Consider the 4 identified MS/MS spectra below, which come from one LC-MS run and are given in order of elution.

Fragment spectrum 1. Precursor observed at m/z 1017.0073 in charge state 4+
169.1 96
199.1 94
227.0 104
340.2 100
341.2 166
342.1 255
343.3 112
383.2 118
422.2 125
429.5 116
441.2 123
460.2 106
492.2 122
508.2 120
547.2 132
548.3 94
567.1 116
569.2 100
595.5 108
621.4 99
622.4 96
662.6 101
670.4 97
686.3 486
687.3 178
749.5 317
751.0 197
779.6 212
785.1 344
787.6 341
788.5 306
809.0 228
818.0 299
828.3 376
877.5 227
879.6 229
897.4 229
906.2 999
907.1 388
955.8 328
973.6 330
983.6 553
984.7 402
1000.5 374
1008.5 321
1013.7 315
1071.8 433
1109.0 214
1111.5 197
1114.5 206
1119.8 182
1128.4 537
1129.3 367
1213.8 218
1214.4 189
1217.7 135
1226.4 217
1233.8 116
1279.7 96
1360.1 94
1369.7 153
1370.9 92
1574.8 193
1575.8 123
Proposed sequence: SRTNM[+15.9949]SSVKNPESTVPIAPELPPSTSTEQPVTPEPTSR
How sure: probable
Chemical formula: C171H282N48O64S
Mass error: -0.2 ppm
Protein's organism: Homo sapiens
Observed mass: 4064.000 Da
Peak annotations: 460.2 is y4, 686.3 is y6, 787.6 is y7, 983.6 is y9, 906.2 is y17 2+, 1360.1 is y26 2+, 879.6 is b8, 818.0 is b15 2+, 1071.8 is b20 2+, 1128.4 is b21 2+, 785.1 is b22 3+, 809.0 is y15 2+ or b15-H2O 2+, 1111.5 is y10 or y21 2+, 687.3 is y6 13C, 984.7 is y9 13C

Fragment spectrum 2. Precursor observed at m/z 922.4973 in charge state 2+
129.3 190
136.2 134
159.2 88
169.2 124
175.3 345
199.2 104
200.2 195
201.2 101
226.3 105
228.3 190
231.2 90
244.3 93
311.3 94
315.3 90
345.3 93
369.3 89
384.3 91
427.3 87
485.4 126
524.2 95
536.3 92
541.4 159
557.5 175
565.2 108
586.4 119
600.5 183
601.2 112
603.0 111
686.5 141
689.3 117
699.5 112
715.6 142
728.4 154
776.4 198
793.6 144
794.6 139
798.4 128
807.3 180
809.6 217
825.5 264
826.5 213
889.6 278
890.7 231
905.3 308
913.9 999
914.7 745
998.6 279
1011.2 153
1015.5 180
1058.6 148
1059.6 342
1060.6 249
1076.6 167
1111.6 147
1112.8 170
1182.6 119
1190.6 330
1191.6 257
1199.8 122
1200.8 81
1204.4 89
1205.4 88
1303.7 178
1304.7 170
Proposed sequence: NLSSNEAISLEEIRIR
How sure: confident
Chemical formula: C77H134N24O28
Mass error: +0.1 ppm
Protein's organism: Homo sapiens
Observed mass: 1842.980 Da
Peak annotations: 175.3 is y1, 557.5 is y4, 686.5 is y5, 1015.5 is y8, 1199.8 is y10, 600.5 is y10 2+, 228.3 is b2, 315.3 is b3, 427.3 is y3-NH3, 998.6 is y8-NH3, 384.3 is b4-H2O, 699.5 is b7-NH3, 200.2 is a2, 913.9 is precursor-H2O 2+, 1200.8 is y10 13C

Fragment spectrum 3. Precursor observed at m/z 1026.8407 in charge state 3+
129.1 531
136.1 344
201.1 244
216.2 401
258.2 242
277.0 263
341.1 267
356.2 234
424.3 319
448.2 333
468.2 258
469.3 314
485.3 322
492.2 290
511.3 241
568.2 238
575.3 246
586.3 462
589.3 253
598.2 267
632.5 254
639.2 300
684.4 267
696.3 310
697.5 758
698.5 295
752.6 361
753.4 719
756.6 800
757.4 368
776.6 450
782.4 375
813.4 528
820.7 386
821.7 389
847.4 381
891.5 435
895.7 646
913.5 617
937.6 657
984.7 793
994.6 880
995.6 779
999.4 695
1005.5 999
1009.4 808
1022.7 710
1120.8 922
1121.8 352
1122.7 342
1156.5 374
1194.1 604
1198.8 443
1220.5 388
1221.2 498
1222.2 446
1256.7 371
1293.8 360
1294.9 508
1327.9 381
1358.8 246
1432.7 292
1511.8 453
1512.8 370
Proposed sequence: SQM[+15.9949]EFSISALSIQEPSNGTAASEPRPLSK
How sure: probable
Chemical formula: C130H212N36O48S
Mass error: +0.9 ppm
Protein's organism: Homo sapiens
Observed mass: 3077.500 Da
Peak annotations: 697.5 is y6, 913.5 is y8, 984.7 is y9, 1156.5 is y11, 1327.9 is y13, 1511.8 is y15, 756.6 is y15 2+, 1120.8 is y22 2+, 1220.5 is y24 2+, 1358.8 is y26 2+, 1432.7 is y27 2+, 216.2 is b2, 492.2 is b4, 639.2 is b5, 129.1 is y1-H2O, 698.5 is y6 13C, 1512.8 is y15 13C

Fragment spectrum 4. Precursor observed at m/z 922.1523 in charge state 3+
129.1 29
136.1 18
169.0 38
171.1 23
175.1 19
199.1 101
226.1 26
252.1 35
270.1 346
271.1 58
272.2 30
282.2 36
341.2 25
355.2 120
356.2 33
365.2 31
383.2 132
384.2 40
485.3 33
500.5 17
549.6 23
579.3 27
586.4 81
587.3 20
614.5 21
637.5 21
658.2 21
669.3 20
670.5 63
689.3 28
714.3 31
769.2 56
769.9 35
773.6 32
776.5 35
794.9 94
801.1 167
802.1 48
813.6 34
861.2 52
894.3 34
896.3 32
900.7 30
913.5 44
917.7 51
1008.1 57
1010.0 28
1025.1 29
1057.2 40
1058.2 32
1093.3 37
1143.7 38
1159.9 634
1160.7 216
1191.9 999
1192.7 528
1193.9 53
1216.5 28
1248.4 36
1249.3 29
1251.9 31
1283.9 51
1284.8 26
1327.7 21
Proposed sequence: TPAIPTAVNLADSRTPAAAAAM[+15.9949]NLASPR
How sure: probable
Chemical formula: C117H198N36O39S
Mass error: +0.5 ppm
Protein's organism: Homo sapiens
Observed mass: 2763.435 Da
Peak annotations: 175.1 is y1, 801.1 is y16 2+, 1057.2 is y21 2+, 1191.9 is y24 2+, 1248.4 is y25 2+, 1283.9 is y26 2+, 199.1 is b2, 270.1 is b3, 383.2 is b4, 341.2 is y3-H2O, 252.1 is b3-H2O, 365.2 is b4-H2O, 171.1 is a2, 355.2 is a4, 1159.9 is y12 or b24-NH3 2+, 384.2 is b4 13C

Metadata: The material is from Homo sapiens. Digest: trypsin. Instrument: Orbitrap Fusion (fragmentation by HCD). Fragment tolerance: 0.5 m/z.